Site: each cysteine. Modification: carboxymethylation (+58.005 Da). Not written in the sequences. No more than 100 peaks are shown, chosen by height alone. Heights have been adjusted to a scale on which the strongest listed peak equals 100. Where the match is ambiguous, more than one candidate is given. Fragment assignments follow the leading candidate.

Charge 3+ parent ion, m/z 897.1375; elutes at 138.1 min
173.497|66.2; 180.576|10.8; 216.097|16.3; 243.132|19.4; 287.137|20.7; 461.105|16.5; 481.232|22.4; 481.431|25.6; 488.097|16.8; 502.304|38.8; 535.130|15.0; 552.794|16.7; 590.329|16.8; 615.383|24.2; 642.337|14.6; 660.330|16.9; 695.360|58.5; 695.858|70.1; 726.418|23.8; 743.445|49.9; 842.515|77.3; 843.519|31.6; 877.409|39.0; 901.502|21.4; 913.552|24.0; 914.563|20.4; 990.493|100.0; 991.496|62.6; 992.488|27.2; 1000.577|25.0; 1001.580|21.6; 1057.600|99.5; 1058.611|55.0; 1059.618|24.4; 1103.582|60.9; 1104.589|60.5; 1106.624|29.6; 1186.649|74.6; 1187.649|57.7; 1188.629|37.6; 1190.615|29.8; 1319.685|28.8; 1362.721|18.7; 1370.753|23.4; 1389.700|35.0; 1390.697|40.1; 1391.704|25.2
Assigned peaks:
- y5, 502.304
- y6 +L, 615.383
- y7 +Q, 743.445
- y8 +V, 842.515
- y9 +A, 913.552
- y10 +S, 1000.577
- y11 +G, 1057.600
- y12 +E, 1186.649
- y14 +AI, 1370.753
- b7, 877.409
- b8 +L, 990.493
- b9 +L, 1103.582
- b10 +S, 1190.615
- b11++ +Q[+0.9840], 660.330
- b12 +A, 1390.697
- b12++, 695.858
- y7-NH3, 726.418
- y8 iso1, 843.519
- y9 iso1, 914.563
- b8 iso1, 991.496
- y10 iso1, 1001.580
- y11 iso1, 1058.611
- y11 iso2, 1059.618
- b9 iso1, 1104.589
- y12 iso1, 1187.649
- b12 iso1, 1391.704
Rank 1: SDRLEFELLSQ[+0.9840]AIEGSAVQLNLGAK [35%]

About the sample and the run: Origin (species): Sus scrofa. The proteins had been digested by trypsin. MS instrument: Orbitrap Fusion.